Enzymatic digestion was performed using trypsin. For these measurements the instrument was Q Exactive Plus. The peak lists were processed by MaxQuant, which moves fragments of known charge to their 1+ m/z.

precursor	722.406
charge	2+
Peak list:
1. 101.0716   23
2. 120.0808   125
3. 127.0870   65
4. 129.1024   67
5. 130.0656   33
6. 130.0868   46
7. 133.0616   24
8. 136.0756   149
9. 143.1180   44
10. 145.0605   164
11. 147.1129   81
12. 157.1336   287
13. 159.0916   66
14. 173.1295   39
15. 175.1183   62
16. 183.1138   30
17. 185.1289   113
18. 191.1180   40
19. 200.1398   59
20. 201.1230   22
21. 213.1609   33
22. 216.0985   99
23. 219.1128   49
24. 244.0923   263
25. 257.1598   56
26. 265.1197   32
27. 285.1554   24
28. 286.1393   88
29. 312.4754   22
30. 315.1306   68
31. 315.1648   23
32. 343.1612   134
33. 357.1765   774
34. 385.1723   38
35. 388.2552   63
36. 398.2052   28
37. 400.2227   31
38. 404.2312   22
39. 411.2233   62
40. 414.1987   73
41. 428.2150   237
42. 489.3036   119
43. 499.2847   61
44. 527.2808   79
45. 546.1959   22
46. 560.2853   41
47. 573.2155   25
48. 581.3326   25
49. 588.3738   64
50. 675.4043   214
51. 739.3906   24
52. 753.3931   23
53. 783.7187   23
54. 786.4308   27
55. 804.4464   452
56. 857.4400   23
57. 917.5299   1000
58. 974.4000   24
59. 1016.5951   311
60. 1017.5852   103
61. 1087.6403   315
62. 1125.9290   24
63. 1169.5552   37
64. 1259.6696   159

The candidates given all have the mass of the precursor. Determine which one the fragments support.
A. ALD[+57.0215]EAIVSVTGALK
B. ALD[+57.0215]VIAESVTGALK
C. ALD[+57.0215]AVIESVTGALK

Candidate C.

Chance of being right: 0.90
Ion assignments:
mz,ion
129.1024,y1-H2O
130.0868,y1-NH3
147.1129,y1
157.1336,a2
173.1295,VT-CO internal
183.1138,VT-H2O internal
185.1289,b2
201.1230,VT internal
213.1609,VI internal
216.0985,D[+57.0215]A-CO internal
244.0923,D[+57.0215]A internal
286.1393,LD[+57.0215] internal
343.1612,D[+57.0215]AV internal
357.1765,b3
388.2552,y4
428.2150,b4
489.3036,y5
499.2847,a5
527.2808,b5
588.3738,y6
675.4043,y7
786.4308,y8-H2O
804.4464,y8
917.5299,y9
1016.5951,y10
1087.6403,y11